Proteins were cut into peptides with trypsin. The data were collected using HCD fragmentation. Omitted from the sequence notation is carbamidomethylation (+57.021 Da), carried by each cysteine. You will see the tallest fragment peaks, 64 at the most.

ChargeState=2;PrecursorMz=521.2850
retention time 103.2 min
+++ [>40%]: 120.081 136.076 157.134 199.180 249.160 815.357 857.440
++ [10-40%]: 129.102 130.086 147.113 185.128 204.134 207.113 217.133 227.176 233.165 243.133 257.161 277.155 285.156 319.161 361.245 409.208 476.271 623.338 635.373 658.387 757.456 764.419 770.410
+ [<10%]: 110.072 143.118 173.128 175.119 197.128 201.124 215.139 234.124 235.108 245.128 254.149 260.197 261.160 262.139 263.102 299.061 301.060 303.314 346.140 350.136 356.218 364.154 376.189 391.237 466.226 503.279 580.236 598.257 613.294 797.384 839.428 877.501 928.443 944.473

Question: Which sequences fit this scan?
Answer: ALSFFDTLK 99%

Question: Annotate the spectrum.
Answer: immonium F (120.081) | y1-H2O+ (129.102) | y1-NH3+ (130.086) | y1+ (147.113) | a2+ (157.134) | b2+ (185.128) | b3-H2O+ (254.149) | y2+ (260.197) | y3+ (361.245) | y4+ (476.271) | y5+ (623.338) | y6+ (770.410) | y7-H2O+ (839.428) | y7+ (857.440)

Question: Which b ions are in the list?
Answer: b2.

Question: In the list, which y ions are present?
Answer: y1, y2, y3, y4, y5, y6 and y7.

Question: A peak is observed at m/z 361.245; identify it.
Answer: The annotation at m/z 361.245 is y3+, which stands for the last 3 residues (TLK), charge 1+.